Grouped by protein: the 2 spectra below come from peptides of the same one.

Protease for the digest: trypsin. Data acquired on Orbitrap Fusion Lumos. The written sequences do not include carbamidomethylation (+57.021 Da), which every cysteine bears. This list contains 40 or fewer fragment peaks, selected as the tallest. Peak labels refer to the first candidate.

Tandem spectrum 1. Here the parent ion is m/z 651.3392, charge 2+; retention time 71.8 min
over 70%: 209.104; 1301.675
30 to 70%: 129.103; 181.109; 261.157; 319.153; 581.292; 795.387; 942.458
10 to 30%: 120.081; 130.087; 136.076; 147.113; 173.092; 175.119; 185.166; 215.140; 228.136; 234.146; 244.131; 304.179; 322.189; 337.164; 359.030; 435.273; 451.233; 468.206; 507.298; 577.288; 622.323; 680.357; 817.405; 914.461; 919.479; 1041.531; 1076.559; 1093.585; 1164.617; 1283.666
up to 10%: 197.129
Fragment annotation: 147.113 [y1] | 261.157 [y2] | 507.298 [y4] | 622.323 [y5] | 1093.585 [y9] | 1164.617 [y10] | 209.104 [b2] | 337.164 [b3] | 468.206 [b4] | 581.292 [b5] | 680.357 [b6] | 795.387 [b7] | 942.458 [b8] | 1041.531 [b9] | 129.103 [y1-18] | 130.087 [y1-17] | 244.131 [y2-17] | 1076.559 [y9-17] | 319.153 [b3-18] | 181.109 [a2] | 914.461 [a8] | 1301.675 [prec] | 120.081 [Imm-F]
Best hit: HAQMLVDFVNK
Confidence in the match: confident

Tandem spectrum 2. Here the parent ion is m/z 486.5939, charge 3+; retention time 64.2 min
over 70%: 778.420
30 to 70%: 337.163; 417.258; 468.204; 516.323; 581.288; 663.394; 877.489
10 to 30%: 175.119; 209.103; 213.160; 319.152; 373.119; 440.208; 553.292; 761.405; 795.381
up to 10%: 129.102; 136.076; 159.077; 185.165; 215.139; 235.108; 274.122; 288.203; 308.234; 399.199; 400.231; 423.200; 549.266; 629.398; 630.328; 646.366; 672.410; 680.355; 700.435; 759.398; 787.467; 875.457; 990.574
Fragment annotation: 175.119 [y1] | 417.258 [y3] | 516.323 [y4] | 663.394 [y5] | 778.420 [y6] | 877.489 [y7] | 990.574 [y8] | 209.103 [b2] | 337.163 [b3] | 468.204 [b4] | 581.288 [b5] | 680.355 [b6] | 795.381 [b7] | 400.231 [y3-17] | 646.366 [y5-17] | 319.152 [b3-18] | 440.208 [a4] | 553.292 [a5] | 185.165 [int(LV-28)] | 213.160 [int(LV)]
Best hit: HAQMLVDFVNKR
Confidence in the match: confident

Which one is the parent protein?
Ferritin (g.12091, A0A1B6F4S7, Cuerna arida).

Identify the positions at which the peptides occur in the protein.
HAQMLVDFVNK (115-125), HAQMLVDFVNKR (115-126).

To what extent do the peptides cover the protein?
In residues: 12 of 238, or 5%.